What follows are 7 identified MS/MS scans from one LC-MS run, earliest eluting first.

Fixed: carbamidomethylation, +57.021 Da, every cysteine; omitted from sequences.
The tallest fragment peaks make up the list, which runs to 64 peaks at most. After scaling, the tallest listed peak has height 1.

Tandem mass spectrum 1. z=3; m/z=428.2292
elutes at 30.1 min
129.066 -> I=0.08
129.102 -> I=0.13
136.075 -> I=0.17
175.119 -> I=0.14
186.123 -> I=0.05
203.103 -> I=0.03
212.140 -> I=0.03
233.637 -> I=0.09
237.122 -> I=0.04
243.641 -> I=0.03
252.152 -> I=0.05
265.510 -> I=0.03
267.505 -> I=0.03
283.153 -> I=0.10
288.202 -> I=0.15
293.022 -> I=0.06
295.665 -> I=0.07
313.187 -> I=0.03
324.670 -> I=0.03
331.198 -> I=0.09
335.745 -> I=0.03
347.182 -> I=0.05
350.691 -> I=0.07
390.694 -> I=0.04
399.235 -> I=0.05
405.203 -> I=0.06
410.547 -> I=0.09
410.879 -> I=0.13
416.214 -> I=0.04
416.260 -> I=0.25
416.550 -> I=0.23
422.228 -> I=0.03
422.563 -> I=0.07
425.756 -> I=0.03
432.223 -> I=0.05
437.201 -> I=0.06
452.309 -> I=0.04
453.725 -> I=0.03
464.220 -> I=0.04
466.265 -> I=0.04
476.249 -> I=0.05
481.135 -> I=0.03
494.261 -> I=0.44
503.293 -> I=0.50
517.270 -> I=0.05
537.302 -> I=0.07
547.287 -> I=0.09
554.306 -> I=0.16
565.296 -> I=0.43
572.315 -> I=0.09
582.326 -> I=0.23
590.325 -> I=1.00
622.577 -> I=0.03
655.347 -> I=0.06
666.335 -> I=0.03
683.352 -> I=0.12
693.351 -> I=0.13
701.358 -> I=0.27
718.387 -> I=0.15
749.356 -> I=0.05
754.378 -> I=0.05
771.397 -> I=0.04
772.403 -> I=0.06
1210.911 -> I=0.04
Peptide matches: {"KTTYAQSSQIR": "confident"}
Fragment matches: 136.075 = Y immonium, 175.119 = y1, 203.103 = int(TT), 212.140 = b2-H2O, 243.641 = y4-NH3 2+, 252.152 = y4 2+, 283.153 = b5 2+, 288.202 = y2, 295.665 = y5 2+, 313.187 = b3-H2O, 331.198 = b3, 347.182 = b6 2+, 350.691 = y6-H2O 2+, 390.694 = b7 2+, 399.235 = y3-NH3, 416.214 = int(SSQI), 416.260 = y3, 422.228 = prec-H2O 3+, 437.201 = int(TTYA), 466.265 = a4, 476.249 = b4-H2O, 494.261 = b4, 503.293 = y4, 537.302 = a5, 547.287 = b5-H2O, 565.296 = b5, 572.315 = y5-H2O, 590.325 = y5, 693.351 = b6, 701.358 = y6-NH3, 718.387 = y6, 771.397 = y7-H2O, 772.403 = y7-NH3

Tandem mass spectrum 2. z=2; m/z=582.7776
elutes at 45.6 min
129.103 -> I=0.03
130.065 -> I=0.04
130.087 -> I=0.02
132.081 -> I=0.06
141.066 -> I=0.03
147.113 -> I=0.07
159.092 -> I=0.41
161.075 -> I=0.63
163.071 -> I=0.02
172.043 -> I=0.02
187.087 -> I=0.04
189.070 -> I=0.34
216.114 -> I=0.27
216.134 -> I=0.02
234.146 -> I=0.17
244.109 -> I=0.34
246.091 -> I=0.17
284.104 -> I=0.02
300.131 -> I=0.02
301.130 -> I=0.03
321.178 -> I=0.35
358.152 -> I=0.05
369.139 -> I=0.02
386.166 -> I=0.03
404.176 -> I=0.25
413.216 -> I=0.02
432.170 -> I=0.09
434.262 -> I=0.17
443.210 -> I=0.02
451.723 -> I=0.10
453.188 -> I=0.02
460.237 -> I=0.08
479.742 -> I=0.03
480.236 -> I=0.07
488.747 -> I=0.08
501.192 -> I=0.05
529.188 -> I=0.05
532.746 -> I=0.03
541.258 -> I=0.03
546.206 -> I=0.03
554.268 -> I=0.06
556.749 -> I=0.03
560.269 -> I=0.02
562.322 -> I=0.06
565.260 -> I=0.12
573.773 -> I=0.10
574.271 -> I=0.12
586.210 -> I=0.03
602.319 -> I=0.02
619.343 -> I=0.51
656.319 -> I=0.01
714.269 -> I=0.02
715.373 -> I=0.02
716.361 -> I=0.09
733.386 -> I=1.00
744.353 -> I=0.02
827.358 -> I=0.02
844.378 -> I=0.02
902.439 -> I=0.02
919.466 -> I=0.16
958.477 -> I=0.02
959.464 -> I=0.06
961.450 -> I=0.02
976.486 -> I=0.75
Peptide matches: {"GMGWNGQLSSK": "confident"}
Fragment matches: 129.103 = y1-H2O, 130.087 = y1-NH3, 147.113 = y1, 159.092 = W immonium, 161.075 = a2, 189.070 = b2, 216.114 = int(GW-CO), 216.134 = y2-H2O, 234.146 = y2, 244.109 = int(GW), 246.091 = b3, 300.131 = int(NGQ), 301.130 = int(WN), 321.178 = y3, 358.152 = int(GWN), 404.176 = a4, 413.216 = int(NGQL), 432.170 = b4, 434.262 = y4, 451.723 = y8-NH3 2+, 460.237 = y8 2+, 479.742 = y9-H2O 2+, 480.236 = y9-NH3 2+, 488.747 = y9 2+, 529.188 = b5-NH3, 554.268 = y10 2+, 562.322 = y5, 573.773 = prec-H2O 2+, 574.271 = prec-H2O 2+ iso1, 586.210 = b6-NH3, 602.319 = y6-NH3, 619.343 = y6, 714.269 = b7-NH3, 715.373 = y7-H2O, 716.361 = y7-NH3, 733.386 = y7, 827.358 = b8-NH3, 844.378 = b8, 902.439 = y8-NH3, 919.466 = y8, 958.477 = y9-H2O, 959.464 = y9-NH3, 976.486 = y9

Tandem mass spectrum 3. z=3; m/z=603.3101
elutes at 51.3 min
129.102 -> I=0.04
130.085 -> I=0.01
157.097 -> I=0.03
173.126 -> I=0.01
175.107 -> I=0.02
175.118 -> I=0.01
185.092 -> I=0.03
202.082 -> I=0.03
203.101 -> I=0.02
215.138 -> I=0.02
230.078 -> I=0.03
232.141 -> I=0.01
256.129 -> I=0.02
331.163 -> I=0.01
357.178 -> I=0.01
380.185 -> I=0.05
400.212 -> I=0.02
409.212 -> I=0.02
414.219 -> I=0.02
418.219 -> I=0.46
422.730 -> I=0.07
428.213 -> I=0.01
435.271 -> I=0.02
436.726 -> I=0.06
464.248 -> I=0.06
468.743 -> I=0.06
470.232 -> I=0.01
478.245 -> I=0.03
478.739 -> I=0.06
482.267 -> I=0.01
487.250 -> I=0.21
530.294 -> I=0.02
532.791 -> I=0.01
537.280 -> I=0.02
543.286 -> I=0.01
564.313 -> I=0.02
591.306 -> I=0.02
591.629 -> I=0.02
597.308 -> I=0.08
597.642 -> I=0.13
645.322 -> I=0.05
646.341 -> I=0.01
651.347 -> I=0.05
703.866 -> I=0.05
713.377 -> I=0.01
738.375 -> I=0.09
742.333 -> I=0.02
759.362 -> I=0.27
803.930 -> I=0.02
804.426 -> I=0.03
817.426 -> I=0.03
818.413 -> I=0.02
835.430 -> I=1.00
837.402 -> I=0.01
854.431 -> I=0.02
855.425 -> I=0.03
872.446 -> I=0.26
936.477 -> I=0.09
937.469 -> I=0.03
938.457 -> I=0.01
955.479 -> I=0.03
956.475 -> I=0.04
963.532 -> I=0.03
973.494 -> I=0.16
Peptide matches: {"KSNSIDNLTPSSELFR": "confident"}
Fragment matches: 157.097 = int(PS-CO), 175.118 = y1, 185.092 = int(PS), 202.082 = int(SN), 215.138 = int(LT), 230.078 = int(DN), 380.185 = b7 2+, 409.212 = y7-H2O 2+, 418.219 = y7 2+, 428.213 = b8-NH3 2+, 435.271 = y3, 436.726 = b8 2+, 468.743 = y8 2+, 478.245 = b9-H2O 2+, 478.739 = b9-NH3 2+, 487.250 = b9 2+, 530.294 = b5, 564.313 = y4, 597.308 = prec-H2O 3+, 597.642 = prec-H2O 3+ iso1, 645.322 = b6, 651.347 = y5, 738.375 = y6, 742.333 = b7-NH3, 759.362 = b7, 817.426 = y7-H2O, 835.430 = y7, 854.431 = b8-H2O, 855.425 = b8-NH3, 872.446 = b8, 936.477 = y8, 955.479 = b9-H2O, 956.475 = b9-NH3, 973.494 = b9

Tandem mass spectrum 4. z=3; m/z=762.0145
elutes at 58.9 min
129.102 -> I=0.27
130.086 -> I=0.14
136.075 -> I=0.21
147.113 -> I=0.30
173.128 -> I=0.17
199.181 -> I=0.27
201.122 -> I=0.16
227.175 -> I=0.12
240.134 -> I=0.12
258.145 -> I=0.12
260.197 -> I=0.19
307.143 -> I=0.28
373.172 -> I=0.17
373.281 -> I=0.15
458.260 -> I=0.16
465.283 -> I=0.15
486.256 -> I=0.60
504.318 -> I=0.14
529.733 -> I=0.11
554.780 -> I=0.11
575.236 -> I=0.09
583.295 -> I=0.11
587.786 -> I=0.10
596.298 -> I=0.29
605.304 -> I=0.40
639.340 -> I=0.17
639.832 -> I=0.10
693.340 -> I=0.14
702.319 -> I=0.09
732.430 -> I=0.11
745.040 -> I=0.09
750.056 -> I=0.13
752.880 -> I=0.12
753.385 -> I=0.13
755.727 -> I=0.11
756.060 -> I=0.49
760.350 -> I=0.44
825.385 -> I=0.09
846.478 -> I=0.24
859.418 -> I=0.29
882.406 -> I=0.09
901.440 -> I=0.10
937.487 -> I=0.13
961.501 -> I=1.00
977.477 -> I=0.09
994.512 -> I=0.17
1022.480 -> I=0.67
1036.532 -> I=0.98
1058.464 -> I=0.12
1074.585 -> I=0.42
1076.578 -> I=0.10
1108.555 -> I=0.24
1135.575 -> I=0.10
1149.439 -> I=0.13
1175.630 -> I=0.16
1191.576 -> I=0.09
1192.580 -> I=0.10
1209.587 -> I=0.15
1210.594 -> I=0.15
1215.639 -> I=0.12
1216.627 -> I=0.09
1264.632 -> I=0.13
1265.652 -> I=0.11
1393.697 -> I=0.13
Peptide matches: {"SIACQSLDNCIYVYSAYEK": "probable"}
Fragment matches: 129.102 = y1-H2O, 130.086 = y1-NH3, 136.075 = Y immonium, 147.113 = y1, 173.128 = a2, 201.122 = b2, 258.145 = y2-H2O, 760.350 = y6, 859.418 = y7, 1022.480 = y8
Likely interfering peptide: IITHPNFNGNTLDNDIMLIK [z=3] - 227.175 = b2, 260.197 = y2, 373.281 = y3, 465.283 = b4, 504.318 = y4, 732.430 = y6, 846.478 = y7, 937.487 = b8, 961.501 = y8, 994.512 = b9, 1074.585 = y9, 1108.555 = b10, 1175.630 = y10

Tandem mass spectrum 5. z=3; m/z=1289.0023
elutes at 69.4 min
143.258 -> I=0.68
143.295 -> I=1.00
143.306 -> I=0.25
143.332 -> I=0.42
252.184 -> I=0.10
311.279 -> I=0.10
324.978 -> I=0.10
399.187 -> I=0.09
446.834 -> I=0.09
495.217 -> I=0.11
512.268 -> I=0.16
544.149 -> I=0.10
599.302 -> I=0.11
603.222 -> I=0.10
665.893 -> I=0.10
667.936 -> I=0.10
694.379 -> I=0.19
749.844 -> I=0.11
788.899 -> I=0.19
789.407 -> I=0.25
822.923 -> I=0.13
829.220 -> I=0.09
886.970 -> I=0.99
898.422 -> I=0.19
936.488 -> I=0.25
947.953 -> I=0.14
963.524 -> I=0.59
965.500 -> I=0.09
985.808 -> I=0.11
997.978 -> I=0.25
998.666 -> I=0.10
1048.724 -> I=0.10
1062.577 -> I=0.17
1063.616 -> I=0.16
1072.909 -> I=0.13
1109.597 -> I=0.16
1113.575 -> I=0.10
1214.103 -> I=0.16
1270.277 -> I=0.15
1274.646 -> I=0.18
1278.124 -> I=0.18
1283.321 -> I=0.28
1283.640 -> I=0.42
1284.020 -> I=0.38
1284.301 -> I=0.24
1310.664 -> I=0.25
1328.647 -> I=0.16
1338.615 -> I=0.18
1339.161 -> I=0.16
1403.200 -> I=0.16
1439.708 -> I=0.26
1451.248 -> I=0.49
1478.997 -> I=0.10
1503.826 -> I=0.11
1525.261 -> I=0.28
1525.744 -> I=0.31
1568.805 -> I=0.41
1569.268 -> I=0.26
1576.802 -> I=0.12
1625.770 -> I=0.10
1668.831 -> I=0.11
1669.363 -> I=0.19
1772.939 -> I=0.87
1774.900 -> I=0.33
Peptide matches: {"SIESISLSFPKPCSDFVVVPVHETFVPIGLTSYGR": "probable"}
Fragment matches: 399.187 = b4-H2O, 512.268 = b5-H2O, 599.302 = b6-H2O, 788.899 = y14 2+, 789.407 = y14 2+ iso1, 886.970 = y16 2+, 898.422 = b16 2+, 936.488 = y17 2+, 947.953 = b17 2+, 963.524 = y9, 1062.577 = y10, 1278.124 = b23 2+, 1283.321 = prec-NH3 3+, 1328.647 = b24 2+, 1439.708 = y13, 1451.248 = y26 2+, 1576.802 = y14, 1772.939 = y16

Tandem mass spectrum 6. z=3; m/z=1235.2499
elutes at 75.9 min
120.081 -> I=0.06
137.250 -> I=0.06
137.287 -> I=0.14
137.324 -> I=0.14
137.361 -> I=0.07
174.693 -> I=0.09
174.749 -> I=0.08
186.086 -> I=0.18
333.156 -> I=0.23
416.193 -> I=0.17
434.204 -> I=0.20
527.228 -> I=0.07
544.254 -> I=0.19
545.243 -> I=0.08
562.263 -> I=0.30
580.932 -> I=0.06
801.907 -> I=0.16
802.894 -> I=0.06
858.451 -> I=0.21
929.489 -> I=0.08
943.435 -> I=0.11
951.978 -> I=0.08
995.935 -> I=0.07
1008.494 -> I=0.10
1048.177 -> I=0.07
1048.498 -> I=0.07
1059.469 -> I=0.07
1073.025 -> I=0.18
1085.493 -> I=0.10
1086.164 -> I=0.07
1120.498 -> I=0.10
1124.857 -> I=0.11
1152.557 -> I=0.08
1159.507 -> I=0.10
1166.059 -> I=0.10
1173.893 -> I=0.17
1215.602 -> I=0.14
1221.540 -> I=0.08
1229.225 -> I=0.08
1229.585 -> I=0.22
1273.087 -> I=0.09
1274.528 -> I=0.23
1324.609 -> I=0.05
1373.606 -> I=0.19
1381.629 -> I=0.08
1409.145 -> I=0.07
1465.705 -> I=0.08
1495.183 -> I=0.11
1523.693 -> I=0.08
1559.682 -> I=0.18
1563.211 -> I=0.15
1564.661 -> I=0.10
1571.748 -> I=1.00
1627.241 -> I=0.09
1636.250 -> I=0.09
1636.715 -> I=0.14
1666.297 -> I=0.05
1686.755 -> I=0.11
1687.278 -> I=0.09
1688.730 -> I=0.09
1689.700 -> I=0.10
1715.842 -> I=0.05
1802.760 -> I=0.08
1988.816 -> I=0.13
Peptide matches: {"ANFTQPGGDHLTLLHIWNEWVDTDFSYNWAR": "probable"}
Fragment matches: 120.081 = F immonium, 186.086 = b2, 333.156 = b3, 416.193 = b4-H2O, 434.204 = b4, 544.254 = b5-H2O, 545.243 = b5-NH3, 562.263 = b5, 801.907 = b15 2+, 858.451 = b16 2+, 943.435 = y7, 1008.494 = b18 2+, 1073.025 = b19 2+, 1120.498 = b11-H2O, 1159.507 = y9, 1166.059 = b20 2+, 1215.602 = b21 2+, 1229.225 = prec-H2O 3+, 1229.585 = prec-NH3 3+, 1274.528 = y10, 1373.606 = y11, 1559.682 = y12, 1563.211 = y26-NH3 2+, 1571.748 = y26 2+, 1627.241 = y27-NH3 2+, 1688.730 = y13, 1802.760 = y14

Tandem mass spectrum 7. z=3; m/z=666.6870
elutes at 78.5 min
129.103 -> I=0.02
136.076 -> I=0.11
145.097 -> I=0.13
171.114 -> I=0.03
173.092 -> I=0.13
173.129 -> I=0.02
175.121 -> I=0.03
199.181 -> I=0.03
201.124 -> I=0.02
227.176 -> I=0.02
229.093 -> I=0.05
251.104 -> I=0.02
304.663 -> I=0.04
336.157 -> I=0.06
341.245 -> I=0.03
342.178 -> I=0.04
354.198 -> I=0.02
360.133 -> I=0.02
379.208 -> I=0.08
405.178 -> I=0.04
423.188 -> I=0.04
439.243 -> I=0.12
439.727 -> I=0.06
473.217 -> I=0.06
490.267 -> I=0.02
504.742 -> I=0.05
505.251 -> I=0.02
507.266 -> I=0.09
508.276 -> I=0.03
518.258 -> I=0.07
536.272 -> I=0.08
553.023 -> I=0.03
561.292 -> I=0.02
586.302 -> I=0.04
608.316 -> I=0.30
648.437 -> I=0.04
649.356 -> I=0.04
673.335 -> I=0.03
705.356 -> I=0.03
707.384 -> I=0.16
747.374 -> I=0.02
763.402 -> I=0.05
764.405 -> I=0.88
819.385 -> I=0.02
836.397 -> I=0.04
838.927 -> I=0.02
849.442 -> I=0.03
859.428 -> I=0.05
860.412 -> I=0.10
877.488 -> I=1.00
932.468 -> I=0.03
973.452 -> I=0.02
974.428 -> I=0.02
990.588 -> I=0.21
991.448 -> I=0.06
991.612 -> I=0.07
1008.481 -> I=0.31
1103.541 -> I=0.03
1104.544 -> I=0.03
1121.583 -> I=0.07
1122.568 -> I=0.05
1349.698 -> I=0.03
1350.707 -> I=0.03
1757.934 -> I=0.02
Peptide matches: {"TAYSIINNMIIGVTQGFR": "confident"}
Fragment matches: 136.076 = Y immonium, 145.097 = a2, 171.114 = int(IG), 173.092 = b2, 173.129 = int(SI-CO), 175.121 = y1, 199.181 = int(II-CO), 201.124 = int(SI), 227.176 = int(II), 229.093 = int(NN), 251.104 = int(YS), 304.663 = y5 2+, 336.157 = b3, 342.178 = int(INN), 354.198 = y6 2+, 360.133 = int(NNM), 379.208 = y3, 405.178 = b4-H2O, 423.188 = b4, 439.243 = y8 2+, 473.217 = int(INNM), 507.266 = y4, 508.276 = a5, 518.258 = b5-H2O, 536.272 = b5, 608.316 = y5, 649.356 = b6, 707.384 = y6, 747.374 = y7-NH3, 763.402 = b7, 764.405 = y7, 859.428 = b8-H2O, 860.412 = b8-NH3, 877.488 = y8, 990.588 = y9, 991.448 = b9-NH3, 1008.481 = b9, 1104.544 = b10-NH3, 1349.698 = y12, 1350.707 = y12 iso1

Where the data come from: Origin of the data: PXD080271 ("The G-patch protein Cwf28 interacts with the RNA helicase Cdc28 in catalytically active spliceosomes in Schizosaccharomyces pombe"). Species sampled: Schizosaccharomyces pombe. Sample details: strain: h- cwf28-TAP::KanMX4; genotype: Cwf28 C-terminally TAP-tagged; material: tandem affinity purification eluate from cells; treatment: bait: Cwf28-TAP; medium: YE + 5S, 32 °C; extract: tandem affinity purification, tryptic digest. For digestion, trypsin was used. MS instrument: LTQ Orbitrap Elite | fragmentation: HCD.